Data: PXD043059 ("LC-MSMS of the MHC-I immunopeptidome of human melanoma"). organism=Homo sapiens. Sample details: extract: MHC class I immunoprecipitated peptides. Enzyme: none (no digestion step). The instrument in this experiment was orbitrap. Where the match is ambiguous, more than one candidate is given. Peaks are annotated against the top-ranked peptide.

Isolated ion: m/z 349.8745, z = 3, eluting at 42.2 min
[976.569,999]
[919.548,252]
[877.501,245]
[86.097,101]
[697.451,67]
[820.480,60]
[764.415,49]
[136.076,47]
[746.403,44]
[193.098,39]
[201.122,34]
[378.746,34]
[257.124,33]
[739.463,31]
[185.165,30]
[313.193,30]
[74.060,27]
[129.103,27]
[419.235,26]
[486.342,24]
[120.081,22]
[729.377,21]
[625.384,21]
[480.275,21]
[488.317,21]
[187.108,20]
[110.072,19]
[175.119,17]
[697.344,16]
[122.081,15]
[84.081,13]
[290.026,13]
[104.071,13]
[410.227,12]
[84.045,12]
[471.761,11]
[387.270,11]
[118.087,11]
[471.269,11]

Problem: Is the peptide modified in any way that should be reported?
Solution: No modifications to list.

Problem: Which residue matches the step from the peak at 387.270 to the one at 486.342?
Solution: With a residue mass of 99.068, valine (V) matches the gap of 99.072.

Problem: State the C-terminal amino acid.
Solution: V (valine).

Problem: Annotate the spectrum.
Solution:
118.087 → y(1) +V
387.270 → y(3) +RI
486.342 → y(4) +V
378.746 → y(6)^2 +NR
919.548 → y(7) +Y
976.569 → y(8) +G
739.463 → y(6)-NH3
480.275 → y(8)-NH3^2
86.097 → imm. L/I
136.076 → imm. Y

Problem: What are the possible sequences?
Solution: AGYNRVRIV, 95%

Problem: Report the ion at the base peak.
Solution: Peak at m/z 976.569, assigned y(8): the last 8 residues (GYNRVRIV), charge 1+.

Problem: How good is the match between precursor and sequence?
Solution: Referenced to the computed m/z of 349.8734, the error is +3.0 ppm.

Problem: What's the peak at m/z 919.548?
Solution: Ion: y(7). m/z: 919.548. Corresponds to the last 7 residues (YNRVRIV), charge 1+.